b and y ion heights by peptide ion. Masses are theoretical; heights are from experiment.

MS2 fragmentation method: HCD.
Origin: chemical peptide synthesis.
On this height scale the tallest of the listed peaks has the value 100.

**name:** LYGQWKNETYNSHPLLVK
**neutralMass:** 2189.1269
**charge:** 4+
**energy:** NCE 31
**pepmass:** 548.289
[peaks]
147.113 | 67% = y1,
246.181 | 32% = y2,
277.155 | 32% = b2,
285.205 | 9% = y5 2+,
334.176 | 5% = b3,
353.734 | 11% = y6 2+,
359.265 | 15% = y3,
397.250 | 11% = y7 2+,
454.272 | 12% = y8 2+,
462.235 | 3% = b4,
472.349 | 5% = y4,
514.947 | 5% = y13 3+,
535.803 | 11% = y9 2+,
569.402 | 100% = y5,
576.974 | 14% = y14 3+,
586.327 | 18% = y10 2+,
638.667 | 85% = y16 3+,
648.314 | 2% = b5,
682.014 | 5% = b17 3+,
693.022 | 59% = y17 3+,
706.461 | 16% = y6,
707.870 | 23% = y12 2+,
771.917 | 23% = y13 2+,
793.493 | 18% = y7,
859.900 | 7% = b14 2+,
864.957 | 22% = y14 2+,
907.536 | 21% = y8,
916.442 | 14% = b15 2+,
957.497 | 7% = y16 2+,
1070.599 | 10% = y9,
1171.647 | 5% = y10,
1300.690 | 1% = y11,
1414.733 | 2% = y12

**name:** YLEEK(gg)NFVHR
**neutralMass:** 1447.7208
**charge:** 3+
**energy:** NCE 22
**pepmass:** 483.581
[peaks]
175.119 | 3% = y1,
277.155 | 19% = b2,
312.178 | 7% = y2,
336.682 | 1% = y5 2+,
406.197 | 2% = b3,
411.246 | 7% = y3,
457.751 | 5% = y6 2+,
519.748 | 2% = b7 2+,
522.273 | 11% = y7 2+,
558.315 | 4% = y4,
569.282 | 3% = b8 2+,
586.794 | 100% = y8 2+,
643.336 | 36% = y9 2+,
672.358 | 3% = y5,
1038.489 | 1% = b7

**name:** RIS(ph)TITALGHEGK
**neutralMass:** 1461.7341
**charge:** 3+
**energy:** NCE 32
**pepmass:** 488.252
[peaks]
147.113 | 48% = y1,
204.134 | 15% = y2,
235.622 | 13% = y4 2+,
264.132 | 14% = y5 2+,
270.192 | 25% = b2,
320.674 | 17% = y6 2+,
333.177 | 21% = y3,
356.193 | 18% = y7 2+,
376.689 | 10% = b6 2+,
406.717 | 20% = y8 2+,
470.236 | 23% = y4,
527.257 | 100% = y5,
538.238 | 8% = b4,
640.341 | 74% = y6,
651.323 | 31% = b5,
711.378 | 60% = y7,
752.370 | 9% = b6,
812.426 | 52% = y8,
823.407 | 10% = b7

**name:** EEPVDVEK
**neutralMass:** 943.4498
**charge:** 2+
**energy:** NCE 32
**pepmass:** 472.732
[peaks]
147.113 | 18% = y1,
259.092 | 11% = b2,
276.155 | 11% = y2,
343.690 | 100% = y6 2+,
375.224 | 16% = y3,
490.251 | 44% = y4,
589.319 | 27% = y5,
686.372 | 80% = y6,
815.415 | 1% = y7

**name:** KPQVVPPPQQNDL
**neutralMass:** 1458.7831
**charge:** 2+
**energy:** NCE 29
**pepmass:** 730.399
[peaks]
226.155 | 4% = b2,
325.205 | 9% = b6 2+,
361.172 | 6% = y3,
373.732 | 7% = b7 2+,
453.282 | 9% = b4,
486.287 | 4% = b9 2+,
489.230 | 4% = y4,
550.317 | 7% = b10 2+,
552.350 | 100% = b5,
607.338 | 5% = b11 2+,
649.403 | 13% = b6,
664.852 | 5% = b12 2+,
714.342 | 7% = y6,
746.456 | 8% = b7,
811.394 | 13% = y7,
843.509 | 5% = b8,
908.447 | 70% = y8,
971.567 | 27% = b9,
1007.516 | 4% = y9,
1099.626 | 15% = b10